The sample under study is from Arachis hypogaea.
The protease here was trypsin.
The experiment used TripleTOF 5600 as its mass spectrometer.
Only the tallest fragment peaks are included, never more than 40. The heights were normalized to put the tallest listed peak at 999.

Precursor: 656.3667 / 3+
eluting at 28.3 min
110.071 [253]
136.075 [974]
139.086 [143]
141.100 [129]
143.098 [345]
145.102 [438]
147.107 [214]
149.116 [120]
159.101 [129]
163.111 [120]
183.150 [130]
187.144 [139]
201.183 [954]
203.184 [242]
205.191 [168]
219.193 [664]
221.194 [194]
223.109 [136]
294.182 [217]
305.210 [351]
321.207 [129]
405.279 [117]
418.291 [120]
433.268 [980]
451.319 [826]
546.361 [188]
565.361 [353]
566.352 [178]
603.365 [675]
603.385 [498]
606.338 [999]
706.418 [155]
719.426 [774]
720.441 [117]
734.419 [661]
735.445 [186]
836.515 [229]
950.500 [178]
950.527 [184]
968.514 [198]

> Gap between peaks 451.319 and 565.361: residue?
The step is 114.042; asparagine (N) has residue mass 114.043 and matches it.

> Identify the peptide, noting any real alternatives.
[iTRAQ8plex]-QIGMFSYTGLNK[iTRAQ8plex] (confident, 99%)

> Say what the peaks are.
Imm-Y 136.08
intact tag 305.21
a1 405.28
b1 433.27
y1 451.32
b2 546.36
y2 565.36
b3 603.39
b4 734.42
y5 836.52
b6-H2O 950.50
b6 968.51

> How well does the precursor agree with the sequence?
Calculated m/z 656.3675 implies an error of -1.3 ppm.